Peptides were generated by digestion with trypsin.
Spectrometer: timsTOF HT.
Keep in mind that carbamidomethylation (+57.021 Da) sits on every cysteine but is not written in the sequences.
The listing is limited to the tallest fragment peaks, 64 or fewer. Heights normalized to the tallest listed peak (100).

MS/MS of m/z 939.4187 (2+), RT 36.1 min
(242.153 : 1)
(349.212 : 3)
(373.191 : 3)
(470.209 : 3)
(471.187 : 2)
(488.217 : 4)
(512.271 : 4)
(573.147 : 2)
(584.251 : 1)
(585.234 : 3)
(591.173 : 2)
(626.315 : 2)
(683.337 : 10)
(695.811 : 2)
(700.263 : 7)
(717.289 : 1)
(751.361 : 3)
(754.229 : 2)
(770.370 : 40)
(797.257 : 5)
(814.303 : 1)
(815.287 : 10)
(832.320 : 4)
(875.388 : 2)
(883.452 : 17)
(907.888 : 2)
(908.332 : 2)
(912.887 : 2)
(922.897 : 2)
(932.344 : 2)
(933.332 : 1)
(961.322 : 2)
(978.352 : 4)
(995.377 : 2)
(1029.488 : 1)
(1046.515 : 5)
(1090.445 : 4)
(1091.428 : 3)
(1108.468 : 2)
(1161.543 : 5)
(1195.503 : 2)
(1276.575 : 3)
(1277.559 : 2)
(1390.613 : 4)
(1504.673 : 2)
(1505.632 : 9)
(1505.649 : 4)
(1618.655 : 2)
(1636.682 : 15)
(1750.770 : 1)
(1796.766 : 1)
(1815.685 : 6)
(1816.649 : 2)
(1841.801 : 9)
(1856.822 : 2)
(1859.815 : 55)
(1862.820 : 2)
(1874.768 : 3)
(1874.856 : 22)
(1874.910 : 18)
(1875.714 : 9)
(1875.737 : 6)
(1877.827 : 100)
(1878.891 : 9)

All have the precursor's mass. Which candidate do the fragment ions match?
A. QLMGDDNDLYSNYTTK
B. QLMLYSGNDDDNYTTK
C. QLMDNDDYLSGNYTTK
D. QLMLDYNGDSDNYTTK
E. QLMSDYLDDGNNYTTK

Option: C; peptide: QLMDNDDYLSGNYTTK.

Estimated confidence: 0.99
Matched peaks:
  349.212 y(3)+
  512.271 y(4)+
  626.315 y(5)+
  683.337 y(6)+
  770.370 y(7)+
  883.452 y(8)+
  1046.515 y(9)+
  1161.543 y(10)+
  1276.575 y(11)+
  1390.613 y(12)+
  695.811 y(12)++
  1505.632 y(13)+
  1636.682 y(14)+
  875.388 y(15)++
  242.153 b(2)+
  373.191 b(3)+
  488.217 b(4)+
  717.289 b(6)+
  832.320 b(7)+
  995.377 b(8)+
  1108.468 b(9)+
  1195.503 b(10)+
  1029.488 y(9)-NH3+
  1618.655 y(14)-H2O+
  470.209 b(4)-H2O+
  471.187 b(4)-NH3+
  584.251 b(5)-H2O+
  585.234 b(5)-NH3+
  700.263 b(6)-NH3+
  814.303 b(7)-H2O+
  815.287 b(7)-NH3+
  978.352 b(8)-NH3+
  1090.445 b(9)-H2O+
  1091.428 b(9)-NH3+
  1877.827 parent+